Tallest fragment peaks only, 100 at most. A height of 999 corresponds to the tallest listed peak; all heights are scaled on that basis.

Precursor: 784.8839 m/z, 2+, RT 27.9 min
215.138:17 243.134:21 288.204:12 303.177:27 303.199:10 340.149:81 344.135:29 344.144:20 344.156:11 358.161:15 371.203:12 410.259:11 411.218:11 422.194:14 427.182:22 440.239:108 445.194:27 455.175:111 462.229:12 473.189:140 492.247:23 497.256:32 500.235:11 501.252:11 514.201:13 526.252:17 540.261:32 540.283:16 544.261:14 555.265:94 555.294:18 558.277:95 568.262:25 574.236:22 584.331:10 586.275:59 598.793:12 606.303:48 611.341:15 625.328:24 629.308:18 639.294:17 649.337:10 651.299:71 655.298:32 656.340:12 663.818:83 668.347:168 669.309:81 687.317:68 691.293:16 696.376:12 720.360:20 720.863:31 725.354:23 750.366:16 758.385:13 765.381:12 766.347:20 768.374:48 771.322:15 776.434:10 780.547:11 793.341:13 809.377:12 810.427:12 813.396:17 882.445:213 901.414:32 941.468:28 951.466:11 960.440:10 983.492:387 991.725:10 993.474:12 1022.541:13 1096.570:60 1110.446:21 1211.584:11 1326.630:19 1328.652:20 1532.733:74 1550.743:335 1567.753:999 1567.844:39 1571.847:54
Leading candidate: ELDDLTVDLDHQR
Confidence: 99%
Modifications: none
Monoisotopic mass: 1567.7478 Da
Precursor error: +3.5 ppm
Matched intensity: 49%
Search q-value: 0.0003
From protein: Myosin-10 (Myh10, Q61879)
Protein positions: 1428-1440
Species: Mus musculus
Neutral mass: 1567.753 Da
Residues whose order the peaks leave open: V7-D8, Q12-R13
Peak identities: a2 215.138; b2 243.134; y2 303.177; b3-H2O 340.149; LDD internal 344.144; b3 358.161; y3 440.239; a4 445.194; b4-H2O 455.175; b4 473.189; y8++ 492.247; y9-NH3++ 540.283; y4 555.265; a5 558.277; b5-H2O 568.262; b5 586.275; y10++ 606.303; y11-NH3++ 655.298; y11++ 663.818; y5 668.347; b6-H2O 669.309; b6 687.317; y12++ 720.360; y12++ M+1 720.863; y6-NH3 766.347; b7-H2O 768.374; y7 882.445; b8 901.414; y8 983.492; y9 1096.570; y11 1326.630

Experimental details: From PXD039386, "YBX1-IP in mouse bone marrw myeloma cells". Species sampled: Mus musculus. Recorded for this sample: material: bone marrow myeloma cells; treatment: immunoprecipitation with anti-YBX1 antibody; extract: YBX1 immunoprecipitate, in-gel trypsin digest. The proteins were cleaved with trypsin. Precursors were fragmented using CID; instrument: Q Exactive HF.